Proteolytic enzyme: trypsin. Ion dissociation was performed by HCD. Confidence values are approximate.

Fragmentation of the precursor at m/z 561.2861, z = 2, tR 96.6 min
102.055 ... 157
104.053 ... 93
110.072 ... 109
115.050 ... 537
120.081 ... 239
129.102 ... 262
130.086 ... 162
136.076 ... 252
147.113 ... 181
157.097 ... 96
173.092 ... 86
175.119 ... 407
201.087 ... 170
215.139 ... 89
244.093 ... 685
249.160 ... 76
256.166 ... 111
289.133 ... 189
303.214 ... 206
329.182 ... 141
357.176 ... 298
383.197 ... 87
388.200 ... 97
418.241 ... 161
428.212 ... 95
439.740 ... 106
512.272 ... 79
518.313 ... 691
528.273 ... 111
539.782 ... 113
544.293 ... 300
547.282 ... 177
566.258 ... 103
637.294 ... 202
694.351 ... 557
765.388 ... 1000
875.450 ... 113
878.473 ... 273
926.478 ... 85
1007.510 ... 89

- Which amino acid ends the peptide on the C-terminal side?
  Lysine, K.

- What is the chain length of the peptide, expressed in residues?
  The peptide is 9 residues long.

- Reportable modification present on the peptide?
  Yes, the peptide has carbamylation on the N-terminus.

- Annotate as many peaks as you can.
  y1 +K = 147.113, y2 +R = 303.214, y3 +D = 418.241, y4 +E = 547.282, y5 +F = 694.351, y6 +A = 765.388, y6^2 = 383.197, y7 +I = 878.473, y7^2 = 439.740, y8 +E = 1007.510, b1 +(+43.01)-A = 115.050, b2 +E = 244.093, b3 +I = 357.176, b4 +A = 428.212, y1-H2O = 129.102, y1-NH3 = 130.086, a3 = 329.182, Imm-E = 102.055, Imm-F = 120.081

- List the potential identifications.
  (+43.01)-AEIAFEDRK
ID confidence: 99%
Alternative assignments: none close

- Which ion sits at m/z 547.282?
  You are looking at y4 at m/z 547.282, which corresponds to the last 4 residues (EDRK), charge 1+.

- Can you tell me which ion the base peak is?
  The ion y6 gives the peak at m/z 765.388; it corresponds to the last 6 residues (AFEDRK), charge 1+.

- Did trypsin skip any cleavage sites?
  1 skipped, after R8.

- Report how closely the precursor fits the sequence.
  Calculation gives m/z 561.2829, hence an error of +5.7 ppm.